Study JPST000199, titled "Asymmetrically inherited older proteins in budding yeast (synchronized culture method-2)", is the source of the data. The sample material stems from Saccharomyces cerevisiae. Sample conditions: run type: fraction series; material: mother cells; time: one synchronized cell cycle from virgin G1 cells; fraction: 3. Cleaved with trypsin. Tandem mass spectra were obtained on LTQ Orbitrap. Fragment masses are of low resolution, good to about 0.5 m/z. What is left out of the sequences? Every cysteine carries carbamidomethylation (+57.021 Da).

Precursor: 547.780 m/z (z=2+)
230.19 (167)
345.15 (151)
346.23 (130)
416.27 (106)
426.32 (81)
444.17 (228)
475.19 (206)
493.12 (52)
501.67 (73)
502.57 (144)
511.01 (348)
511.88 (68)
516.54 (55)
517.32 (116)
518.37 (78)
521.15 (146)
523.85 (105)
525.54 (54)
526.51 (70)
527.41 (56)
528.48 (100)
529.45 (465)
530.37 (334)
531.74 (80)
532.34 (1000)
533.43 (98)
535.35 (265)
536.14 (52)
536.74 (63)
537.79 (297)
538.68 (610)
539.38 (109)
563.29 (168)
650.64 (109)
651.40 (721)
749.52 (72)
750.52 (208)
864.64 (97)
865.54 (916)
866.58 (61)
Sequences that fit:
1. TQDVLGENGR(+6) [80%]
2. anything else [20%]
Ion assignments:
230.19 (167) b2
345.15 (151) b3
346.23 (130) none
416.27 (106) a4
426.32 (81) b4-18
444.17 (228) b4
475.19 (206) none
493.12 (52) none
501.67 (73) none
502.57 (144) none
511.01 (348) none
511.88 (68) none
516.54 (55) none
517.32 (116) none
518.37 (78) none
521.15 (146) none
523.85 (105) none
525.54 (54) none
526.51 (70) none
527.41 (56) none
528.48 (100) none
529.45 (465) none
530.37 (334) none
531.74 (80) none
532.34 (1000) none
533.43 (98) none
535.35 (265) none
536.14 (52) none
536.74 (63) none
537.79 (297) none
538.68 (610) precursor-18^2
539.38 (109) none
563.29 (168) none
650.64 (109) none
651.40 (721) y6
749.52 (72) none
750.52 (208) y7
864.64 (97) none
865.54 (916) y8
866.58 (61) y8 M+1